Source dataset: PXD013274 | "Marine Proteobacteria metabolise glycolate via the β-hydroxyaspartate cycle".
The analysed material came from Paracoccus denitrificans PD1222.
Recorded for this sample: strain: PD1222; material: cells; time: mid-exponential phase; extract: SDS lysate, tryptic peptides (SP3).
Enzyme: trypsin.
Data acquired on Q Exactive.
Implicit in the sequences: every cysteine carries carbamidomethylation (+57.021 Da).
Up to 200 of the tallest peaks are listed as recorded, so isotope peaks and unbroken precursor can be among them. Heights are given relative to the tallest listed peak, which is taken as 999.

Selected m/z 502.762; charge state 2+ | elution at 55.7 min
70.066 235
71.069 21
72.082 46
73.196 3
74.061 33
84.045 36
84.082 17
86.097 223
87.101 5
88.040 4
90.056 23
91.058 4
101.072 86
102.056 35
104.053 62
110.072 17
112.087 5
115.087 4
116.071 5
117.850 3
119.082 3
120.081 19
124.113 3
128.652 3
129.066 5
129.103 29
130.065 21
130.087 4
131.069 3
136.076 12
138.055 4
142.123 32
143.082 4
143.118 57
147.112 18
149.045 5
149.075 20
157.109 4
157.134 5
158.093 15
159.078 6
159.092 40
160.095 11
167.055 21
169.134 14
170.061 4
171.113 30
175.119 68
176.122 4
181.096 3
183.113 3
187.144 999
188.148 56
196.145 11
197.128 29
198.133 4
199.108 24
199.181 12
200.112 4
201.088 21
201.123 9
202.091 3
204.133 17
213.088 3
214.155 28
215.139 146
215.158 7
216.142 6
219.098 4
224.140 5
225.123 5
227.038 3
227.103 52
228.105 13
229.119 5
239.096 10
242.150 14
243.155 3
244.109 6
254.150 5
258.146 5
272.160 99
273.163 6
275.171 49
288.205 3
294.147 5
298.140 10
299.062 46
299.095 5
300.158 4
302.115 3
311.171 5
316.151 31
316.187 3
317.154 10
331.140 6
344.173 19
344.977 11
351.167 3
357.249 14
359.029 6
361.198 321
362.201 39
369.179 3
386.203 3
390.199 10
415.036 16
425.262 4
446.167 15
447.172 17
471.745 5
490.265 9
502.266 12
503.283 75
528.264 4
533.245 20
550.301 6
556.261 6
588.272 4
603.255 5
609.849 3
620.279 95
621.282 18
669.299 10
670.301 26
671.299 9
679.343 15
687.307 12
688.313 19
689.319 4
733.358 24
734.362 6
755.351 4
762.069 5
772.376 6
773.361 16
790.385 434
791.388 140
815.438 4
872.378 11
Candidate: TIGLSGDWR
Assignment confidence: 99%
Modified residues: none | Elemental formula: C44H69N13O14 | Share of listed intensity explained: 66% | Backbone bonds with an ion: 6 of 8 | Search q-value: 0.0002 | Source protein: TonB-dependent receptor (Pden_1368, A1B1S5) | Order not fixed by the main ion series: T1-I2, G6-D7
Matched peaks: 74.061 = a1 | 86.097 = immonium L/I | 87.101 = immonium L/I+i | 88.040 = immonium D | 112.087 = immonium R-NH3 | 143.118 = int. IG-CO | 157.109 = y1-H2O | 158.093 = y1-NH3 | 159.092 = immonium W | 160.095 = immonium W+i | 171.113 = int. IG | 175.119 = y1 | 176.122 = y1+i | 183.113 = int. LS-H2O | 187.144 = a2 | 188.148 = a2+i | 197.128 = b2-H2O | 198.133 = b2-H2O+i | 201.123 = int. LS | 215.139 = b2 | 216.142 = b2+i | 254.150 = b3-H2O | 258.146 = int. GLS | 272.160 = b3 | 273.163 = b3+i | 302.115 = int. DW | 344.173 = y2-NH3 | 361.198 = y2 | 362.201 = y2+i | 446.167 = int. SGDW | 533.245 = y4 | 603.255 = y5-NH3 | 620.279 = y5 | 621.282 = y5+i | 733.358 = y6 | 734.362 = y6+i | 772.376 = y7-H2O | 773.361 = y7-NH3 | 790.385 = y7 | 791.388 = y7+i